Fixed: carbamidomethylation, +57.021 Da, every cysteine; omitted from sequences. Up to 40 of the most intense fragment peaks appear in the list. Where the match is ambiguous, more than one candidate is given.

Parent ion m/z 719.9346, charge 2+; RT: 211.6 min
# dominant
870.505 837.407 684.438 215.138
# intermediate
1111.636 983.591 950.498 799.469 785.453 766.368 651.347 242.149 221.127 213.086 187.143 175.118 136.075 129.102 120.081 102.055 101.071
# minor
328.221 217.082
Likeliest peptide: TLLQLADPLTVVR, 0.99
Mods: none
Formula: C65H115N17O19
Monoisotopic mass: 1437.8555 Da
Intensity explained: 60%
Bonds covered: 7 of 12
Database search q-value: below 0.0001
Source protein: Restriction endonuclease type IV Mrr domain-containing protein (PP_3694, Q88GM7)
Protein positions: 88-100
Neutral mass: 1437.855 Da
What each peak is:
y1: 175.118
y6: 684.438
y7: 799.469
y8: 870.505
y9: 983.591
y10: 1111.636
b2: 215.138
b3: 328.221
a2: 187.143
DP internal: 213.086
LQ internal: 242.149
immonium Q: 101.071

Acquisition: The sample material stems from Pseudomonas putida KT2440. Sample conditions: strain: PaW85 (KT2440 isogenic); material: whole cells; genotype: truA deletion; medium: M9 glucose + casamino acids; time: mid-log phase. The sample was digested using trypsin. What were the spectra measured on? LTQ Orbitrap XL.